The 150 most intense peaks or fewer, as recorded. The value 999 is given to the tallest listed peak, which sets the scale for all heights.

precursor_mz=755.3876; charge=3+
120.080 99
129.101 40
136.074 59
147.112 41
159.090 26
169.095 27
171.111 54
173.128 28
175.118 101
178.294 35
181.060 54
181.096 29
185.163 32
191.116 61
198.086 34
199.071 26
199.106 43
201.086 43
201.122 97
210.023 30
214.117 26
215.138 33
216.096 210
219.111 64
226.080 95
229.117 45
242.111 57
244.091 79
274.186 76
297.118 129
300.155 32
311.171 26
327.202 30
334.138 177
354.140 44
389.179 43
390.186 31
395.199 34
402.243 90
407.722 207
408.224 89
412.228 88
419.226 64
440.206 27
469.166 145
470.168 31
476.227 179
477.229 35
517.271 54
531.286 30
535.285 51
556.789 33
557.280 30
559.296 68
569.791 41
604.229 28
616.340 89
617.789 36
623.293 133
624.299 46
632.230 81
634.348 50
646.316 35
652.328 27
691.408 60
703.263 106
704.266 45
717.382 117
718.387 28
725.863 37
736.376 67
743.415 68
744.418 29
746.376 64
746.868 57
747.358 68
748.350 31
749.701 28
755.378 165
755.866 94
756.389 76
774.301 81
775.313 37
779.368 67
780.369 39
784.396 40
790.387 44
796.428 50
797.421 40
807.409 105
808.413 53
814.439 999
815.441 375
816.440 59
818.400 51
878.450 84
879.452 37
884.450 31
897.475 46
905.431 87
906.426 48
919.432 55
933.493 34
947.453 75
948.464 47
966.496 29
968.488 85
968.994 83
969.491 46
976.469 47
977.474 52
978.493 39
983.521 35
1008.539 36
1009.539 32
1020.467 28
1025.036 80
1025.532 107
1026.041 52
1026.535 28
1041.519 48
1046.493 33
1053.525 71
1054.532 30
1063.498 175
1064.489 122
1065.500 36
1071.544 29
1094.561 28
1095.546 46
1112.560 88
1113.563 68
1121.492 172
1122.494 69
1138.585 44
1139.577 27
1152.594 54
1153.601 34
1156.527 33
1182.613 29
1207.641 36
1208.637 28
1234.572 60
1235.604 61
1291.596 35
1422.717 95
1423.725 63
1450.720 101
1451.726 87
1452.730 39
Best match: SQLGDRLNVEVD(-18.01)AAPTVDLNR
Confidence: 85%
Monoisotopic mass: 2263.1557 Da | Share of listed intensity explained: 40% | Bonds covered: 12 of 20 | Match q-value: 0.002
Fragment assignments: y7 (814.439) | y7 isotope (815.441) | b2 (216.096) | y7++ (407.722) | y6 (717.382) | y19++ isotope (1025.532) | y1 (175.118) | b14 (1450.720) | a14 (1422.717) | y3 (402.243) | y7++ isotope (408.224) | y5 (616.340) | b10 (1112.560) | b14 isotope (1451.726) | y18++ (968.488) | y18++ isotope (968.994) | y19++ (1025.036) | y10 (1053.525) | b10 isotope (1113.563) | a14 isotope (1423.725) | y7 2nd isotope (816.440) | y4 (517.271) | y11 (1152.594) | y19++ 2nd isotope (1026.041) | y7-H2O (796.428) | b10-NH3 (1095.546) | y18++ 2nd isotope (969.491) | b14 2nd isotope (1452.730) | b14++ (725.863) | b12-NH3++ (646.316) | b9 (983.521) | y11 isotope (1153.601) | b2-H2O (198.086) | b10++ (556.789) | y5-NH3++ (300.155) | b8 (884.450) | y10 isotope (1054.532) | int. LNV (327.202) | b9-NH3 (966.496) | y6 isotope (718.387) | b10-H2O (1094.561) | y19++ 3rd isotope (1026.535) | b3-H2O (311.171) | b2-NH3 (199.071)

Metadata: The sample originates from Methanococcus maripaludis. The peptides come from proteins digested with trypsin. Spectrometer: Orbitrap Fusion Lumos.